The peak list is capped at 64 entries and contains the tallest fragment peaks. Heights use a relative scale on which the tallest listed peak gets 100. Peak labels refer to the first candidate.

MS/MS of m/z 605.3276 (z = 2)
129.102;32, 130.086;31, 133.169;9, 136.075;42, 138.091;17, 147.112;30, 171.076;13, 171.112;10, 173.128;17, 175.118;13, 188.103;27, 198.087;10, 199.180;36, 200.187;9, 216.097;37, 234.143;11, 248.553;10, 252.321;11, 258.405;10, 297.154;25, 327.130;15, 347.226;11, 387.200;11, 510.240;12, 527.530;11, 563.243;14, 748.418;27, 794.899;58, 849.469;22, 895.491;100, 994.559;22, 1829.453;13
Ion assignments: y8 = 895.491, b2 = 216.097, y1-H2O = 129.102, y1-NH3 = 130.086, y1 = 147.112, a2 = 188.103, y7 = 748.418, b3-H2O = 297.154, y9 = 994.559, y2 = 234.143, y3 = 347.226, b2-H2O = 198.087
Candidate: NTVFSINSISK - firm
Molecular formula: C53H88N14O18; Precursor mass error: +0.5 ppm; Backbone bonds with an ion: 6 of 10; Protein's organism: Flavobacterium johnsoniae; Order not fixed by the main ion series: N1-T2, S5-S8

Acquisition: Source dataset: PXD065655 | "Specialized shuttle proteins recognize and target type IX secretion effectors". Source organism: Flavobacterium johnsoniae. Enzyme: trypsin. Spectra from Q Exactive Plus. Peaks come from MaxQuant's processed lists, in which most multiply charged fragments are given as 1+.